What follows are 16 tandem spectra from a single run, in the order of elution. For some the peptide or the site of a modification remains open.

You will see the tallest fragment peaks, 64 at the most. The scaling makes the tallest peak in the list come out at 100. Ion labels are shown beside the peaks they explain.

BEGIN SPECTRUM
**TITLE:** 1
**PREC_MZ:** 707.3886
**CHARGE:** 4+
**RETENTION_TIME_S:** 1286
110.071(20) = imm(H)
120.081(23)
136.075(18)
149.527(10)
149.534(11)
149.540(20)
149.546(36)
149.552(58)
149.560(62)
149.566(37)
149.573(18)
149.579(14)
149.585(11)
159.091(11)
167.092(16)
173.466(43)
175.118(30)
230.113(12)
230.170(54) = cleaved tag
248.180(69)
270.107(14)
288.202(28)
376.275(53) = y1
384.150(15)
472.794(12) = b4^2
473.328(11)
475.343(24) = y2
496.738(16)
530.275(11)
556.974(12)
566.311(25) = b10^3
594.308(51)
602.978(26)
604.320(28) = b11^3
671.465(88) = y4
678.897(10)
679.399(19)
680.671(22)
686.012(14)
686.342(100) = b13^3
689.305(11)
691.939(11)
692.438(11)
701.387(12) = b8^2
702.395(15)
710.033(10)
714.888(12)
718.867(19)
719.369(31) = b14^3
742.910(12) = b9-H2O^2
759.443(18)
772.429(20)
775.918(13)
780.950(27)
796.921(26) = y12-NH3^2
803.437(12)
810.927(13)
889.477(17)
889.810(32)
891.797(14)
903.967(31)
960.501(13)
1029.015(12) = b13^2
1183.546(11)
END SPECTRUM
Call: (tmt)-K(tmt)LEDLC(cam)PSTH(cam)NMDVPVVK(tmt)
Conf.: very weak, 25%
Other candidates: (tmt)-K(tmt)LEDLC(cam)PSTHNMD(cam)VPVVK(tmt) - very weak, 10%
These differ only in where the modification sits.
Observed mass: 2825.525 Da

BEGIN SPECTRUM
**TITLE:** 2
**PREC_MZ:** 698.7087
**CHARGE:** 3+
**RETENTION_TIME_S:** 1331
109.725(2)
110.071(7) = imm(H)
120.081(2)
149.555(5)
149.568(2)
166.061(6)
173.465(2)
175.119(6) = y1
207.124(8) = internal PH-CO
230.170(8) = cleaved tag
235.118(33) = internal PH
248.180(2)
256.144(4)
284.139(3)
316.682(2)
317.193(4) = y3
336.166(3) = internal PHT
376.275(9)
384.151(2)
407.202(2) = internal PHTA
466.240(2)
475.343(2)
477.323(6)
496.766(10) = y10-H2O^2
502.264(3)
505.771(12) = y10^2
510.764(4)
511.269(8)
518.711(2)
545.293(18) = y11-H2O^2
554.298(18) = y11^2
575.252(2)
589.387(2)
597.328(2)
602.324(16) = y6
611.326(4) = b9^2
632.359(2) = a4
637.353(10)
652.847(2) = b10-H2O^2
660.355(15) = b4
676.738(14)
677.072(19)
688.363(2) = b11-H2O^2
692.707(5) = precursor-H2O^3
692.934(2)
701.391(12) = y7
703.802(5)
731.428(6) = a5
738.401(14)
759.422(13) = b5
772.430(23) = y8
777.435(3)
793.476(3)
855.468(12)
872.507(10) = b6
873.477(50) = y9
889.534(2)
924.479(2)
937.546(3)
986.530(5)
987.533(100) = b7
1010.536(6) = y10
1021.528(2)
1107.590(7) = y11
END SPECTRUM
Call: (tmt)-Q(-nh3)VGYVLDPHTAVGVEAAR
Conf.: moderate, 70%
Observed mass: 2093.104 Da

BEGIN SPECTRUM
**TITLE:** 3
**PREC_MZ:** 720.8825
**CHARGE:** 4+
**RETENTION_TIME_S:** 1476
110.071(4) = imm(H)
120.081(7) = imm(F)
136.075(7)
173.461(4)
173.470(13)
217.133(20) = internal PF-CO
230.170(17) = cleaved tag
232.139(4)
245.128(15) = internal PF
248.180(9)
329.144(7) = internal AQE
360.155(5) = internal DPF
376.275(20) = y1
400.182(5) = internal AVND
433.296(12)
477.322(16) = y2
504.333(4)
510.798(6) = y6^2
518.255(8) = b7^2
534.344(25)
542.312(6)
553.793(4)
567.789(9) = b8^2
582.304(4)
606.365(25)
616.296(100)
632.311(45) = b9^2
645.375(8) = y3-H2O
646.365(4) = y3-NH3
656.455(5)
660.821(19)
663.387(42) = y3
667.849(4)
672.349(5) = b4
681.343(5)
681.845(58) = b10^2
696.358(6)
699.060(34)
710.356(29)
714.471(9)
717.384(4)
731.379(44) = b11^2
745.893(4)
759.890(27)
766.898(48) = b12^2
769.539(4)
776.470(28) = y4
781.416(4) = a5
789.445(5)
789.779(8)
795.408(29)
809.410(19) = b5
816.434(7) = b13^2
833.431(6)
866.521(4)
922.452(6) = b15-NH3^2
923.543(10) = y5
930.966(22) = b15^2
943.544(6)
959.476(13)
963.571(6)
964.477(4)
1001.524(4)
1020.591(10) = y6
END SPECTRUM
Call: (tmt)-NAQEHPEVEVVAVNDPFIE(cam)TK(tmt)
Conf.: moderate, 75%
Observed mass: 2879.501 Da

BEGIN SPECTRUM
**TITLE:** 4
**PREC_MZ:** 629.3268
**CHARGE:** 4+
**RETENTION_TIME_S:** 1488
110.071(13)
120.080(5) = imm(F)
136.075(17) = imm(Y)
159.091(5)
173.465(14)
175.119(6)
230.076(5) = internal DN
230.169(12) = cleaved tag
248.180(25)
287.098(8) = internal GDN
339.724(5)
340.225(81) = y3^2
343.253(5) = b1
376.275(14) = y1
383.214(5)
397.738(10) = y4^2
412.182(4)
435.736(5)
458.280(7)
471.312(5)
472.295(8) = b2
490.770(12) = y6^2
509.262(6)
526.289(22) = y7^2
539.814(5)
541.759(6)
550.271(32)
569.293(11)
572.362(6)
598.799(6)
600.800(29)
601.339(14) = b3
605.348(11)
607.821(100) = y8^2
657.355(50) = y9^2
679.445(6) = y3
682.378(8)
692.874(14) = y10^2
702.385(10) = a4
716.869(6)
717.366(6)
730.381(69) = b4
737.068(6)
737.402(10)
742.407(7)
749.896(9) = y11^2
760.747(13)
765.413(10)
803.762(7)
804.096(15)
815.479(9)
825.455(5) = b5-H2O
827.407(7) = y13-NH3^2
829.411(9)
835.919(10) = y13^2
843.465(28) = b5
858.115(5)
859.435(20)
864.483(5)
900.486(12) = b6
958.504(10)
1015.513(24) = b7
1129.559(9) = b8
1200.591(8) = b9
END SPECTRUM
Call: (tmt)-IEEELGDNAVYAGEN(deam)FRK(tmt) via the M+1 peak
Conf.: strong, 90%
Theoretical neutral mass: 2512.2851 Da; Intensity explained: 62%; Observed mass: 2513.278 Da (M+1 peak); Order not shown by the fragments: G13-E14, F16-R17

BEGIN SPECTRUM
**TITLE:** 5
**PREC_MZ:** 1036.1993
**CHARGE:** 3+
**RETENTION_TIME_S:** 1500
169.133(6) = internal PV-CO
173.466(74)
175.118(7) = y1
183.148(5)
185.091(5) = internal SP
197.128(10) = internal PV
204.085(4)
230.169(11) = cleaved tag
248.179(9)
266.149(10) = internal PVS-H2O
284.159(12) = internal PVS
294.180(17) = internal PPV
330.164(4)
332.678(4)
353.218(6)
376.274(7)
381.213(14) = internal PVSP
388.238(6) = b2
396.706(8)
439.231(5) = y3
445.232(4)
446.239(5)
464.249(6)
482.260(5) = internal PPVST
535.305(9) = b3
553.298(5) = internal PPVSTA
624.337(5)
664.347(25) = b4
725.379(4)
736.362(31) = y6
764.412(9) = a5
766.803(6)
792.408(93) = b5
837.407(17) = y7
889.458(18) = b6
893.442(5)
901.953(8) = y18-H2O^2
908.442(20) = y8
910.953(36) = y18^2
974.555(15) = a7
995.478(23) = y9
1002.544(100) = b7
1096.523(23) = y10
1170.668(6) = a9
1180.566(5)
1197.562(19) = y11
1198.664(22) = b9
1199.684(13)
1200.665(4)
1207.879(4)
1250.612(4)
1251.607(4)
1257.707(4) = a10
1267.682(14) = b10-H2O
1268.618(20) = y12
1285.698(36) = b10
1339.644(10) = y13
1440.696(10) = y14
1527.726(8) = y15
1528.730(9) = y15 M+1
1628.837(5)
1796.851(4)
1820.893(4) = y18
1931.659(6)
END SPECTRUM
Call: (tmt)-SAFEQPLPVSPPVSTAATTSATPAEYTR via the M+1 peak
Conf.: very strong, 99%
Theoretical neutral mass: 3104.5869 Da; Intensity explained: 77%; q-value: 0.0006; Observed mass: 3105.576 Da (M+1 peak); Order not shown by the fragments: S1-A2, P8-V9, P11-V13, P23-E25, Y26-T27

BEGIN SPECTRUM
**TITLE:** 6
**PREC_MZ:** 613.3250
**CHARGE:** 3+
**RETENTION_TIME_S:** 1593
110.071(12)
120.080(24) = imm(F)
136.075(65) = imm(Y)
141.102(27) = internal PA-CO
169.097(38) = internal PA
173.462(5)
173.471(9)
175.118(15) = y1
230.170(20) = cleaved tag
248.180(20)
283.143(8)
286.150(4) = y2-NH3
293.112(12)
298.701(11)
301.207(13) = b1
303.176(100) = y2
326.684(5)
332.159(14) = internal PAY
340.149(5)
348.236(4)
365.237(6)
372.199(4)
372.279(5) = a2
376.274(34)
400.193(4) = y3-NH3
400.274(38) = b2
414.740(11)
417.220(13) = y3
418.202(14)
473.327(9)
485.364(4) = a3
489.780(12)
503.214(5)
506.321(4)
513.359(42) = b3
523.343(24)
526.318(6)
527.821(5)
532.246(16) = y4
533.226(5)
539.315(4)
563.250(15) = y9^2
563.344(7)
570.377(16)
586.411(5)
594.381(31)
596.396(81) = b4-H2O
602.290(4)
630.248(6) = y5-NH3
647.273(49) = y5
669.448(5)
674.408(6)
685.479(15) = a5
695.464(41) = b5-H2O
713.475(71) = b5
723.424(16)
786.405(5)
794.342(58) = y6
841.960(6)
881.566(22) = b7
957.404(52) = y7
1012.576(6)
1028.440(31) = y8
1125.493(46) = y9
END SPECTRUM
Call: (tmt)-AVITVPAYFN(deam)DNQR
Conf.: moderate, 70%
Other candidates: (tmt)-AVITVPAYFNDN(deam)QR - very weak, 30%
These differ only in where the modification sits.
Observed mass: 1836.953 Da

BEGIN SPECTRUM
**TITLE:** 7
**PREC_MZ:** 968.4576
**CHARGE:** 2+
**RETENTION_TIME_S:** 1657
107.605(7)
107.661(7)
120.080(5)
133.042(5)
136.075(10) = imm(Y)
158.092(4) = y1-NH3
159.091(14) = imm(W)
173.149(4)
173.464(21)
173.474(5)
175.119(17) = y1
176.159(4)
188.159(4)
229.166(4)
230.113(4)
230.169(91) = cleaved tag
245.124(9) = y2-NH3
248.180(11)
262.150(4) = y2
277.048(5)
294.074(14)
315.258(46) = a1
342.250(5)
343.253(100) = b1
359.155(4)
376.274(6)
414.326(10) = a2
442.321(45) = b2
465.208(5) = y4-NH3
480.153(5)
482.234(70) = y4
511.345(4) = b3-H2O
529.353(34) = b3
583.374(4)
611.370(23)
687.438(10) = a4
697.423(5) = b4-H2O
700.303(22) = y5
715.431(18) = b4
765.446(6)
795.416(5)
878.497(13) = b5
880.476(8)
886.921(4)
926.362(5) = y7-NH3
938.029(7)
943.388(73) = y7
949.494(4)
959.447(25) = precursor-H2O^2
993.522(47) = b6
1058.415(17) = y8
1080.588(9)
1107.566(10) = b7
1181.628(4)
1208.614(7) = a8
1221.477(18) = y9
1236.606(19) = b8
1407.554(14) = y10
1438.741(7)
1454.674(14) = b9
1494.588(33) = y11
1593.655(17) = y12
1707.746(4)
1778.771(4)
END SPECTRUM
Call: (tmt)-LVSWYDNEW(diox)GYSR
Conf.: strong, 90%
Theoretical neutral mass: 1934.9002 Da; Intensity explained: 80%; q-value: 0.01; Observed mass: 1934.901 Da; Order not shown by the fragments: G10-Y11

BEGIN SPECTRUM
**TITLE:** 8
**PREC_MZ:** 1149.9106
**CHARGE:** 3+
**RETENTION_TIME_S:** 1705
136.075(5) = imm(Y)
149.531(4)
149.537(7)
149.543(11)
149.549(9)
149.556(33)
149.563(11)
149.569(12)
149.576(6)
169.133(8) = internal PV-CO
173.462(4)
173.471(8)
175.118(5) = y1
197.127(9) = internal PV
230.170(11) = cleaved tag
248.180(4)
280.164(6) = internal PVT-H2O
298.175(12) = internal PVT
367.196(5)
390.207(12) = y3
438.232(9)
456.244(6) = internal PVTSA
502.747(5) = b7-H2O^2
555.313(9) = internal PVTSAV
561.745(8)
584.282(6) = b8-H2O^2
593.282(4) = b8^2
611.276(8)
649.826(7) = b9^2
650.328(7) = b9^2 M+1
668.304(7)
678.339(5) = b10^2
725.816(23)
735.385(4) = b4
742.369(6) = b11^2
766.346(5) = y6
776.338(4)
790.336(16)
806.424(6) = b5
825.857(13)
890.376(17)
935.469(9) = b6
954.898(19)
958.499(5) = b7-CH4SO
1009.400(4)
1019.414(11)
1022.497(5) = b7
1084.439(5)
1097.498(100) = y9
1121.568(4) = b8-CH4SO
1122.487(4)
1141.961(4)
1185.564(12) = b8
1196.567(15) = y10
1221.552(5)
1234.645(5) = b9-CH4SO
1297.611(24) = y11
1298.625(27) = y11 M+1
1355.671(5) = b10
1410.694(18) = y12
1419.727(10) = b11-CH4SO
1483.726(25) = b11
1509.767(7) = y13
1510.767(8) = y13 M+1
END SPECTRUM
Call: M(ox)K(tmt)ETAESYLGQPVTSAVITVPAYFNDSQR
Conf.: very strong, 99%
Theoretical neutral mass: 3446.7231 Da; Intensity explained: 61%; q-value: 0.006; Observed mass: 3446.710 Da; Order not shown by the fragments: M1-T4, P12-A16, P21-Y23, F24-D26, S27-Q28

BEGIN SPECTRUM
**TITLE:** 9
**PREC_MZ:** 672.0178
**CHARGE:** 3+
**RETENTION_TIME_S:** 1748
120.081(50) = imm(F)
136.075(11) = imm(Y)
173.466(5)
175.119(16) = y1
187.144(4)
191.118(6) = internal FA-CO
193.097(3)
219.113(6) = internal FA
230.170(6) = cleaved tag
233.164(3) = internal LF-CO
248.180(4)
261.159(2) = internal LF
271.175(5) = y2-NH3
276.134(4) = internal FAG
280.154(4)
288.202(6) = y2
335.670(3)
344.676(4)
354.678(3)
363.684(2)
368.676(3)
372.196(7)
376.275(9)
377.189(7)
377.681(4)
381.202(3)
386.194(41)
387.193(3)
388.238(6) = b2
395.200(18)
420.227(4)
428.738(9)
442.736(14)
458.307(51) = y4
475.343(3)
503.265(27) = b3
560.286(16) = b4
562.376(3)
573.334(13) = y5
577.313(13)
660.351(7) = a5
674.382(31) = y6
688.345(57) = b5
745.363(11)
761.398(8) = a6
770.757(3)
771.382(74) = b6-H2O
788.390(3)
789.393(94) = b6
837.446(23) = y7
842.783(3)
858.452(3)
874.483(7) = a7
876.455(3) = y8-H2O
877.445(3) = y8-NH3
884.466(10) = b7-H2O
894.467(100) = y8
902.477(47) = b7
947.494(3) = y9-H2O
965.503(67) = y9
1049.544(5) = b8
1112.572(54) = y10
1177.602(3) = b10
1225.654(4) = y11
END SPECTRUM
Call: (tmt)-SADGQTLFAGYTDGIIR
Conf.: very strong, 99%
Theoretical neutral mass: 2013.0370 Da; Intensity explained: 81%; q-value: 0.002; Observed mass: 2013.032 Da; Order not shown by the fragments: S1-A2, G14-I15

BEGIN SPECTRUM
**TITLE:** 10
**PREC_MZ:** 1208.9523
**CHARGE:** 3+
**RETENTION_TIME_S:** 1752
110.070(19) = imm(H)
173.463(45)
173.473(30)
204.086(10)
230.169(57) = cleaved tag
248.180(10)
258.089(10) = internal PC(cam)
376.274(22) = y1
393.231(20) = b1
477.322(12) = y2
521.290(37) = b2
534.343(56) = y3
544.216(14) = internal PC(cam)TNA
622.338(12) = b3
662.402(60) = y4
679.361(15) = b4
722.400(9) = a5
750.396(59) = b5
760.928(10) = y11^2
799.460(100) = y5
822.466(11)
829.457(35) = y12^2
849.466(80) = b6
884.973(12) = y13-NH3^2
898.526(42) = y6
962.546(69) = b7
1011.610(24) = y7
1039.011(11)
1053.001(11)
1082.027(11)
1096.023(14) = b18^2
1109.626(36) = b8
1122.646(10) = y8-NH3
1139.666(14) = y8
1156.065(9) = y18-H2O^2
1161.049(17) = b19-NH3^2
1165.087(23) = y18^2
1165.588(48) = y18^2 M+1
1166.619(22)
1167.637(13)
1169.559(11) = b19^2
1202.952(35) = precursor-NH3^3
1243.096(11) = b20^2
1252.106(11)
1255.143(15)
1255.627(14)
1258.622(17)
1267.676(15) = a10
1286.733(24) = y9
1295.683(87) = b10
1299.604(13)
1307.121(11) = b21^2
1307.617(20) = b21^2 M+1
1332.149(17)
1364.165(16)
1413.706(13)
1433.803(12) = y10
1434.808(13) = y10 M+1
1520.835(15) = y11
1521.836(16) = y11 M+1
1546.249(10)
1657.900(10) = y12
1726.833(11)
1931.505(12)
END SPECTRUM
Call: (tmt)-YQTGAVLFGEPC(cam)TNAQHSFFQLVHQGTK(tmt) via the M+1 peak
Conf.: moderate, 65%
Other candidates: (tmt)-YQTGAVLFGEPC(cam)TN(deam)AQHSFFQLVHQGTK(tmt) - very weak, 20%; (tmt)-YQTGAVLFGEPC(cam)TNAQ(deam)HSFFQLVHQGTK(tmt) - very weak, 5%
Observed mass: 3623.835 Da (M+1 peak)

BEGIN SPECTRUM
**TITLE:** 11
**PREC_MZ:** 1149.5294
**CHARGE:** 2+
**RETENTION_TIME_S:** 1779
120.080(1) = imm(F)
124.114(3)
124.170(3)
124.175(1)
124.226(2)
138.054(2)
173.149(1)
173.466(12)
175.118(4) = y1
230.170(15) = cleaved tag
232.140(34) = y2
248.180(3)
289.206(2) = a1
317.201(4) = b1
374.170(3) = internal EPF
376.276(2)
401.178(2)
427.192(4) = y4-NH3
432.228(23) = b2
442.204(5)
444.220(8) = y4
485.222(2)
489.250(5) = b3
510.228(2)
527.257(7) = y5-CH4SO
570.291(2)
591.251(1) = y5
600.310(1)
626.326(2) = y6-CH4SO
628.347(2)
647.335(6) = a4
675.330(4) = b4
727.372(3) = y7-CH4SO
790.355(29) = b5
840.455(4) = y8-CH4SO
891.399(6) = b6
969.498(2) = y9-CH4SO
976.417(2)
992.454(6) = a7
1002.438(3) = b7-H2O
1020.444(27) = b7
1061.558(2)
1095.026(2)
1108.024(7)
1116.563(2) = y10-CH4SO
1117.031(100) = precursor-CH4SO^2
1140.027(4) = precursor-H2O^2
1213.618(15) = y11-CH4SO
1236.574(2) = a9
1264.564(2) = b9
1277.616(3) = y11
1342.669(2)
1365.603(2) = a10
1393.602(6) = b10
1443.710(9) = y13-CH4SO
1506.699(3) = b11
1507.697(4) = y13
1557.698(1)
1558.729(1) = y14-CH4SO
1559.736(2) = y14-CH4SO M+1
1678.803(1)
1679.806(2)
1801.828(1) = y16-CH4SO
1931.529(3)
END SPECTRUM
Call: (tmt)-SDGWDTEPFELTVM(ox)PDGR via the M+1 peak
Conf.: very strong, 99%
Theoretical neutral mass: 2296.0521 Da; Intensity explained: 84%; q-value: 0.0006; Observed mass: 2297.044 Da (M+1 peak); Order not shown by the fragments: P8-F9, T12-V13, P15-D16

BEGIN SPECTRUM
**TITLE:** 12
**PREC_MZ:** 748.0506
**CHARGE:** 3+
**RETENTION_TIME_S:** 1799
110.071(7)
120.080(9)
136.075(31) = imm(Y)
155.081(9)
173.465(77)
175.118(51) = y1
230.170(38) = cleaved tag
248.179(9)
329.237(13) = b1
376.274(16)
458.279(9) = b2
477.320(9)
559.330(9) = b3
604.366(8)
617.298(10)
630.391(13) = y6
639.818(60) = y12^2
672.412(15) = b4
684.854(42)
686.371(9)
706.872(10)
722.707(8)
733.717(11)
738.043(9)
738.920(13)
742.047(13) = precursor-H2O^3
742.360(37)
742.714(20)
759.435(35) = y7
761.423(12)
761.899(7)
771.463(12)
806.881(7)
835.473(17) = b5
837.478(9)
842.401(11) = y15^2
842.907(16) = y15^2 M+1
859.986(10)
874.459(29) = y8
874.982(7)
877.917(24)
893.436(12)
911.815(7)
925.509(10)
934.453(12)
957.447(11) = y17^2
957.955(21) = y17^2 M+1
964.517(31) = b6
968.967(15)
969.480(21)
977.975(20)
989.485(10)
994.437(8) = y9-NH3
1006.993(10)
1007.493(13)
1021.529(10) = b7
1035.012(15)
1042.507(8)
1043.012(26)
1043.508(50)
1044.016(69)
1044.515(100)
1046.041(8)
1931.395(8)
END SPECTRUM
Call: (tmt)-VETLYEGPLDDEAAISIR, carrying a sodium ion in place of a proton (+21.982 Da) at an undetermined site
Conf.: strong, 90%
Observed mass: 2241.130 Da

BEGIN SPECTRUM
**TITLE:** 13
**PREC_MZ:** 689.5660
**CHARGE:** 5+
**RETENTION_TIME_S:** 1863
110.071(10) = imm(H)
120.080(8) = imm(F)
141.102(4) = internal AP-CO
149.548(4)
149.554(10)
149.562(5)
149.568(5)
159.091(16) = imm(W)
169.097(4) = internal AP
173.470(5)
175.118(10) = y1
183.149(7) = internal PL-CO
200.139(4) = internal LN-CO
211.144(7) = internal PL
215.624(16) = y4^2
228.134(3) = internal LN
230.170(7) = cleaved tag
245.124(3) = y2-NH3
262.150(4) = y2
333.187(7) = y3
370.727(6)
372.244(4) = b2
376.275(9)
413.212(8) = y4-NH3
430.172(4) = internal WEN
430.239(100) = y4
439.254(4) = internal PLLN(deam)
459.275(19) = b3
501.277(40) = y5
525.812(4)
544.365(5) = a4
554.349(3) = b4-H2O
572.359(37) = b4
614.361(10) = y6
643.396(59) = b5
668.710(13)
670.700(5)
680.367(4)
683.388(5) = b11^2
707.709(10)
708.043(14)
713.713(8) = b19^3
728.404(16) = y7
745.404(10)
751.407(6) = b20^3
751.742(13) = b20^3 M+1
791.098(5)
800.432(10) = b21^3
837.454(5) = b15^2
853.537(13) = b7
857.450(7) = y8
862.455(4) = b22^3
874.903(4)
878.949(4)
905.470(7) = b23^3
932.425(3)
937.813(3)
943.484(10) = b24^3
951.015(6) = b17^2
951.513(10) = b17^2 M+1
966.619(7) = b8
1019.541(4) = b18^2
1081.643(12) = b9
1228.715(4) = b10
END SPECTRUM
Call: (tmt)-AASLAPLLN(deam)FHGGGHLNHTLFWENLAPASR via the M+2 peak
Conf.: strong, 90%
Theoretical neutral mass: 3440.7945 Da; Intensity explained: 82%; Observed mass: 3442.794 Da (M+2 peak); Order not shown by the fragments: A1-A2, P6-L7, G12-H15, L16-N17

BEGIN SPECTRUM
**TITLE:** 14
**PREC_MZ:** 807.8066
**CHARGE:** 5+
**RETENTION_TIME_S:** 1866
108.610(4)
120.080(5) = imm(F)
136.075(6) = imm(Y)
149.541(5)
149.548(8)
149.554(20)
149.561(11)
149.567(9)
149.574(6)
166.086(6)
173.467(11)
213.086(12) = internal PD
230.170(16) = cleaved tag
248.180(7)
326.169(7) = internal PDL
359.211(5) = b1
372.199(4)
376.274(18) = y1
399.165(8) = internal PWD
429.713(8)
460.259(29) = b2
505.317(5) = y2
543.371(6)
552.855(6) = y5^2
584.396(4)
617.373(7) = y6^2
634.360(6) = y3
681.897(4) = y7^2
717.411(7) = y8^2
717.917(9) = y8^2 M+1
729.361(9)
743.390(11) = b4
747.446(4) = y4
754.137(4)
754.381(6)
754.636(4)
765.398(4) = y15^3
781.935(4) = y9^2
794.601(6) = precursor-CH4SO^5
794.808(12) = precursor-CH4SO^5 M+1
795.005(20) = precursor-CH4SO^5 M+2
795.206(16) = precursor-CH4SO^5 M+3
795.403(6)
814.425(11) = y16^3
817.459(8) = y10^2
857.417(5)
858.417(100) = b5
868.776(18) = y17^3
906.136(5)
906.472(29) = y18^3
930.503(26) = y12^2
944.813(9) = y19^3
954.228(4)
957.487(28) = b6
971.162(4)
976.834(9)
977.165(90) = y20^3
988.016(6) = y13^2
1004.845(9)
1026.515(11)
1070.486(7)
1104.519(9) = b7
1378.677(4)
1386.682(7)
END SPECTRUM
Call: (tmt)-ETPWDVM(ox)PDLYFYRDPEAEAEEK(tmt)IEEK(tmt) via the M+2 peak
Conf.: very strong, 99%
Theoretical neutral mass: 4031.9959 Da; Intensity explained: 74%; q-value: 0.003; Observed mass: 4033.997 Da (M+2 peak); Order not shown by the fragments: P3-W4, Y13-R14, P16-E17

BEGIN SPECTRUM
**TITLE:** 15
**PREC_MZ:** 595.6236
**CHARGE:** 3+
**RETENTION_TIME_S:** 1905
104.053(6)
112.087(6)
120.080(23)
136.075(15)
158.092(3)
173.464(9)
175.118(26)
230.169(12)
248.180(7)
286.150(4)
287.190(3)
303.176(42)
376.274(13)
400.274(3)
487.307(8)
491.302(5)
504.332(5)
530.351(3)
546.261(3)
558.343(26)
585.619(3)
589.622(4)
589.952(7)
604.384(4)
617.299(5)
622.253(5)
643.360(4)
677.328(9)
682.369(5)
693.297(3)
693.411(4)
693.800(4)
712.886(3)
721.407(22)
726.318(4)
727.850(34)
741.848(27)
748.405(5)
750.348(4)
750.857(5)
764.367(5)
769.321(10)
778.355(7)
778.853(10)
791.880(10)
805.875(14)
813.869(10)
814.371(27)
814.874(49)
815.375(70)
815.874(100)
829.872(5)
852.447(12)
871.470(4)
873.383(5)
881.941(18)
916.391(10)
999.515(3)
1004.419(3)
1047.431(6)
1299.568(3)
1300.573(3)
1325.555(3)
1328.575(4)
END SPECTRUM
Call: unidentified
Observed mass: 1783.849 Da

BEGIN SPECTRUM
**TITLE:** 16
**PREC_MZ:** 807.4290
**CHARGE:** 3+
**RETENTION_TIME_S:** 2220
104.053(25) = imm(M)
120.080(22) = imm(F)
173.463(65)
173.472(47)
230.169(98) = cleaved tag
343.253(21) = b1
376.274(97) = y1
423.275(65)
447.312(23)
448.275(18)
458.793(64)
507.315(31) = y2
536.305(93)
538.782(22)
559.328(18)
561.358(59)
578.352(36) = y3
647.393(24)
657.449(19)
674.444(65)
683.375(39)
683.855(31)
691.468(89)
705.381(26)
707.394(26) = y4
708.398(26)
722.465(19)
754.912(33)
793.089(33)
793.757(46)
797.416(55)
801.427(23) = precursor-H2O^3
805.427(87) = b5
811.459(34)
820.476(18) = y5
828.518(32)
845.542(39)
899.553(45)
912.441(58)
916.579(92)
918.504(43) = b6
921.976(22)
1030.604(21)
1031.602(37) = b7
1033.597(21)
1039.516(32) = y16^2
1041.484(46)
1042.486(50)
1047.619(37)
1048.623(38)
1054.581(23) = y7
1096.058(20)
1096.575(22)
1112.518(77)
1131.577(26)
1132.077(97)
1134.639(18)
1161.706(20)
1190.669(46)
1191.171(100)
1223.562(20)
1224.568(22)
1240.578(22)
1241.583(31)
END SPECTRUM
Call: (tmt)-LFEADLLTPDSFLEAMK(tmt), carrying a sodium ion in place of a proton (+21.982 Da) at an undetermined site
Conf.: strong, 90%
Observed mass: 2419.265 Da

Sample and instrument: Taxonomy: Thermochaetoides thermophila. Sample details: strain: CGMCC 3.17990; material: mycelium; medium: CCM medium; time: 3 days growth; temperature: 30, 50 and 55 °C mixed in one TMT set; fraction: 5. Enzymatic digestion was performed using trypsin. The spectra come from Q Exactive Plus, and fragmentation was by HCD.